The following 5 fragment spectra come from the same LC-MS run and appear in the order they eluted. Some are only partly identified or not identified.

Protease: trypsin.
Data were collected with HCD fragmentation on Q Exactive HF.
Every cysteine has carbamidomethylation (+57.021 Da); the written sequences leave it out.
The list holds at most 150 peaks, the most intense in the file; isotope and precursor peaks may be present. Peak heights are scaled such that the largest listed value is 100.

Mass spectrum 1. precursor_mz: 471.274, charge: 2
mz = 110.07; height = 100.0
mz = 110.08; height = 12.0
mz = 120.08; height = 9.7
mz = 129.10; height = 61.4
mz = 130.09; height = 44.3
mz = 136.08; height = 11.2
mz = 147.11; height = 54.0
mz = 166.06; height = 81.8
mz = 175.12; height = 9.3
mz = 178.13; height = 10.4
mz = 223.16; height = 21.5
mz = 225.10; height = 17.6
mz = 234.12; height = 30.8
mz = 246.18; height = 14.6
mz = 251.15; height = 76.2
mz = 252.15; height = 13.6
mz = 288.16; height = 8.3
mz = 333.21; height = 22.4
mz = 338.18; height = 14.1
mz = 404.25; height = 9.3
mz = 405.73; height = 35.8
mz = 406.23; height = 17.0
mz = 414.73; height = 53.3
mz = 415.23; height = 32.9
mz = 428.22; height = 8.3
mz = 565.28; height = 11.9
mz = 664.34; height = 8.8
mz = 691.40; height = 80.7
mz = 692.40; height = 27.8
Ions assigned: 110.07 [immonium H], 129.10 [y1-H2O+], 130.09 [y1-NH3+], 147.11 [y1+], 223.16 [a2+], 225.10 [internal-HS], 246.18 [y2+], 251.15 [b2+], 252.15 [b2+ 13C], 288.16 [internal-SLS], 333.21 [y3+], 338.18 [b3+], 404.25 [y4+], 405.73 [y8-H2O++], 406.23 [y8-H2O++ 13C], 414.73 [y8++], 415.23 [y8++ 13C], 691.40 [y7+], 692.40 [y7+ 13C]
Likeliest peptide: IHSLSASVK
Match confidence: 99%
Next best: none close
Mods: none; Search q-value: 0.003

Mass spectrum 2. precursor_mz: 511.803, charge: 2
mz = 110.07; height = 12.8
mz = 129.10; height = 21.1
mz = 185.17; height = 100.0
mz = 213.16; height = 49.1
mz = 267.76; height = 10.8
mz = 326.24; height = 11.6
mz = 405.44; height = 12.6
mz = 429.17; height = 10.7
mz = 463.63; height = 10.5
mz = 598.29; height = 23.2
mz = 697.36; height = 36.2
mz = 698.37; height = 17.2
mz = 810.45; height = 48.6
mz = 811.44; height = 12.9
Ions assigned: 110.07 [immonium H], 129.10 [y1-H2O+], 185.17 [a2+], 213.16 [b2+], 326.24 [b3+], 598.29 [y5+], 697.36 [y6+], 698.37 [y6+ 13C], 810.45 [y7+]
Likeliest peptide: VLIVADHQK
Match confidence: 90%
Next best: none close
Mods: none; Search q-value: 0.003

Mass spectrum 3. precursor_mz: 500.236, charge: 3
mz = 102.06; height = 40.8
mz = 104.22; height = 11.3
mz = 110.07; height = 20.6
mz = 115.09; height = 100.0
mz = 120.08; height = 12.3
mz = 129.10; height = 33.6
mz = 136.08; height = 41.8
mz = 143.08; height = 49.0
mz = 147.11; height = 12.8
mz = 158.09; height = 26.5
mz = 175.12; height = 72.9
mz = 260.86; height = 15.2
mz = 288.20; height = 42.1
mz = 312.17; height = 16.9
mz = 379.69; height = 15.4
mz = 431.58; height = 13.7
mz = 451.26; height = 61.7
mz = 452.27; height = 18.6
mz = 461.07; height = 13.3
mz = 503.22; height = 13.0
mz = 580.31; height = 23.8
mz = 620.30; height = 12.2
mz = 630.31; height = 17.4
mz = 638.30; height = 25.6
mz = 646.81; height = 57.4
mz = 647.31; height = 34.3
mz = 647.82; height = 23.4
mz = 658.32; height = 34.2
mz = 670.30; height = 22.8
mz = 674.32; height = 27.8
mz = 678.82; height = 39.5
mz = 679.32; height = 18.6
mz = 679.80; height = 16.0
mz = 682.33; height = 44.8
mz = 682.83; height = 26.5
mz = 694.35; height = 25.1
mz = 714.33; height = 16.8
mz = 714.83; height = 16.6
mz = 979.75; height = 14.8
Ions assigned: 102.06 [immonium E], 115.09 [a2+], 136.08 [immonium Y], 143.08 [b2+], 158.09 [y1-NH3+], 175.12 [y1+], 288.20 [y2+], 451.26 [y3+], 452.27 [y3+ 13C], 580.31 [y4+], 646.81 [y10-CH4SO++], 647.31 [y10-CH4SO++ 13C], 647.82 [y10-CH4SO++ 13C2], 658.32 [b6+], 670.30 [y10-NH3++], 678.82 [y10++], 679.32 [y10++ 13C], 682.33 [y11-CH4SO++], 682.83 [y11-CH4SO++ 13C], 694.35 [y5+], 714.33 [y11++], 714.83 [y11++ 13C]
Likeliest peptide: AATREEM[Oxidation]NEYLR
Match confidence: 99%
Next best: none close
Mods: oxidation on M7; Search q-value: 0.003

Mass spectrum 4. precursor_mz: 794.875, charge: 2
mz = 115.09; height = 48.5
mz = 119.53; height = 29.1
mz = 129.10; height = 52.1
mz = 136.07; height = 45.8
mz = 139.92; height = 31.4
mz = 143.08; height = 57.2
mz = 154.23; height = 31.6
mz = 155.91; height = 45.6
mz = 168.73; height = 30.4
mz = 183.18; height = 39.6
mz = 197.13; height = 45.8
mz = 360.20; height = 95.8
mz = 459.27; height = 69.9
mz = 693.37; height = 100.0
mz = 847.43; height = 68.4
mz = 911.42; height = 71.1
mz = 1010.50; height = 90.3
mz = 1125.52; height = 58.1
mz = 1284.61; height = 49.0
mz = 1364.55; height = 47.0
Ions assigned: 115.09 [a2+], 136.07 [immonium Y], 143.08 [b2+], 360.20 [y3+], 459.27 [y4+], 693.37 [y6+]
Likeliest peptide: AAVGTDYAM[Oxidation]YAVANR
Match confidence: 90%
Next best: none close
Mods: oxidation on M9; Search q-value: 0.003

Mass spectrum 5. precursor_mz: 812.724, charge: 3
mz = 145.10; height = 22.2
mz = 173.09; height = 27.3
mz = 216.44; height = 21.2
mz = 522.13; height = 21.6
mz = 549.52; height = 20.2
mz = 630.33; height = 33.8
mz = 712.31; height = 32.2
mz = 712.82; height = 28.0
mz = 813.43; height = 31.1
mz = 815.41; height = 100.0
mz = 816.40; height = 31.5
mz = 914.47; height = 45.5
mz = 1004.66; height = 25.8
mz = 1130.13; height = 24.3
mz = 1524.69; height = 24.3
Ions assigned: 145.10 [a2+], 173.09 [b2+], 630.33 [y6+], 712.31 [b12++], 712.82 [b12++ 13C], 815.41 [y8+], 914.47 [y9+]
Likeliest peptide: TAEQFVREEM[Oxidation]ADVVGQQNAAAR
Match confidence: 60%
Next best: none close